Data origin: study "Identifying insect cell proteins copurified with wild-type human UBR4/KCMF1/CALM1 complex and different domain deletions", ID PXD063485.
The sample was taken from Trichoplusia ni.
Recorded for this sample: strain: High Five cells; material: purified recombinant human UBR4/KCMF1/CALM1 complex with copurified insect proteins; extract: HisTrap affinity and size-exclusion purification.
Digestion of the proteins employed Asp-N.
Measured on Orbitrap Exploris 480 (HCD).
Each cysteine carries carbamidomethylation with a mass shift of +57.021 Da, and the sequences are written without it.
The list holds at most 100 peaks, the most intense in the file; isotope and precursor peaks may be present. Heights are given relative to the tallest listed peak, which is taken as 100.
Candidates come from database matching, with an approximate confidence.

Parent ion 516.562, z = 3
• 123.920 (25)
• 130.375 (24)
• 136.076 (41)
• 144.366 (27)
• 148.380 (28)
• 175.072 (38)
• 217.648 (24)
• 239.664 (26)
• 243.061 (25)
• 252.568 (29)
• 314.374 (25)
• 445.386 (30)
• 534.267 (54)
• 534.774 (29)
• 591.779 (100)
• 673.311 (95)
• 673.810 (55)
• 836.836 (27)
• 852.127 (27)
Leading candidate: DSYDYKDRRNES
Estimated probability: 0.90
Mods: none
Bonds covered: 3 of 11
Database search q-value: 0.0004
From protein: Protein PRRC2C-like (LOC113493000, A0A7E5VE28)
Residues: 695-706
Taxon: Trichoplusia ni
Residues whose order the peaks leave open: D1-S2, Y5-S12
Ion assignments:
ion	m/z
immonium Y	136.076
a2	175.072
y8(2+)	534.267
y8(2+) M+1	534.774
y9(2+)	591.779
y10(2+)	673.311
y10(2+) M+1	673.810